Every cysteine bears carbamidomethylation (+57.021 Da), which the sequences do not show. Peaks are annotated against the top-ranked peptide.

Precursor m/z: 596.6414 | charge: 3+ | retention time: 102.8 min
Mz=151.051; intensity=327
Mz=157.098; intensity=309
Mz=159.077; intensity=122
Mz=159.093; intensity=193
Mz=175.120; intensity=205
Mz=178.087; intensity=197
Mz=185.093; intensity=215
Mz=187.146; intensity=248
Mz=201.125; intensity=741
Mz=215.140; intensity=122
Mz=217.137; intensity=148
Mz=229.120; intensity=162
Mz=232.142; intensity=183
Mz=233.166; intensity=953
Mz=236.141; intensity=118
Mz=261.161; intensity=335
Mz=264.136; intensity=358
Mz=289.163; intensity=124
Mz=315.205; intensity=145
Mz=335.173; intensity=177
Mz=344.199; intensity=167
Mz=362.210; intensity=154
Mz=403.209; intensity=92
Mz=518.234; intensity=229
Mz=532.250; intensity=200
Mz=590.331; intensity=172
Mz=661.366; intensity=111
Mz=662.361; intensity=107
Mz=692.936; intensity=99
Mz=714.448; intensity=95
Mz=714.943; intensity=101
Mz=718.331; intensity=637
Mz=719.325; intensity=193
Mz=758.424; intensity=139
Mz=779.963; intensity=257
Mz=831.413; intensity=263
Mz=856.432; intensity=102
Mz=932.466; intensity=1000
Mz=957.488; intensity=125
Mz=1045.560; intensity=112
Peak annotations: 157.098 = a2; 185.093 = b2; 532.250 = y5-NH3; 662.361 = y6; 718.331 = b7; 831.413 = b8; 856.432 = y8; 932.466 = b9; 957.488 = y9
Proposed sequence: SPFGSLELTGHLGDVMK [0.90]
Formula: C79H126N20O25S; Theoretical neutral mass: 1786.8924 Da; Mass error: +5.6 ppm; Backbone bonds with an ion: 5 of 16; Precursor neutral mass: 1786.902 Da; Residues whose order the peaks leave open: S1-P2, F3-E7, G10-H11, L12-K17

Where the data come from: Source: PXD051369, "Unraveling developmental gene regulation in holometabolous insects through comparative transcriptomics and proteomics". Organism(s): Bombyx mori. Conditions of this sample: material: whole animal; time: egg, freshly laid (white); stage: egg. Peptides were generated by digestion with trypsin. The instrument in this experiment was Orbitrap Exploris 480; ions were fragmented by HCD.